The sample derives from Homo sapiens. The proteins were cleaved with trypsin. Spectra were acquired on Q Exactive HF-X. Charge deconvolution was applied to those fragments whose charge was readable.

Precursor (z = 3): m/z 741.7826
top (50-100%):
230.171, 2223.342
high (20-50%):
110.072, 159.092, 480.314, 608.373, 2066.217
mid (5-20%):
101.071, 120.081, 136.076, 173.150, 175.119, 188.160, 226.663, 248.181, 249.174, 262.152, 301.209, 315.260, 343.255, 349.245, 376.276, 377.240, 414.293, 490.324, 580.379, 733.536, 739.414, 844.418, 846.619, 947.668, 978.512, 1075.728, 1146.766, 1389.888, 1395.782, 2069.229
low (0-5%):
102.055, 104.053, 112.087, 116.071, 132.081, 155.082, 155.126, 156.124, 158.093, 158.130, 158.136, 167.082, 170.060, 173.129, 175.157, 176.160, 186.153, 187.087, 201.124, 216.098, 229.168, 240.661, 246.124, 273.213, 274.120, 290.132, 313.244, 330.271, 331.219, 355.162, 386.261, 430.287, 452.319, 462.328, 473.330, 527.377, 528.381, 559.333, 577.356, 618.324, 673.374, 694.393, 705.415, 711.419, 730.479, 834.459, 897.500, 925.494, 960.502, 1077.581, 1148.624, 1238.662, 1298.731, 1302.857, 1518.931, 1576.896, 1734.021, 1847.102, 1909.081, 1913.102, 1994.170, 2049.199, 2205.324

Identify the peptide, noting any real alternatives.
[TMT6plex]-FLSQESGVAQTLK[TMT6plex]K[TMT6plex] (prob. 0.99)

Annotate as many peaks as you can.
101.07  Imm-Q
102.06  Imm-E
120.08  Imm-F
230.17  tag ion
349.25  a1+
376.28  y1+
377.24  b1+
462.33  a2+
490.32  b2+
577.36  b3+
705.42  b4+
733.54  y2+
834.46  b5+
846.62  y3+
947.67  y4+
960.50  b7-H2O+
978.51  b7+
1075.73  y5+
1077.58  b8+
1146.77  y6+
1148.62  b9+
1302.86  y8+
1389.89  y9+
1518.93  y10+
1734.02  y12+
1847.10  y13+
2223.34  p+

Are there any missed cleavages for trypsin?
After K13; 1 in total.

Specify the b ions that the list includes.
b1, b2, b3, b4, b5, b7, b8 and b9.

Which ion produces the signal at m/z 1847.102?
At m/z 1847.102: y13+, corresponding to the last 13 residues (LSQESGVAQTLKK), charge 1+.

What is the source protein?
Rho GTPase-activating protein 18 (ARHGAP18, Q8N392), residues 608 to 621.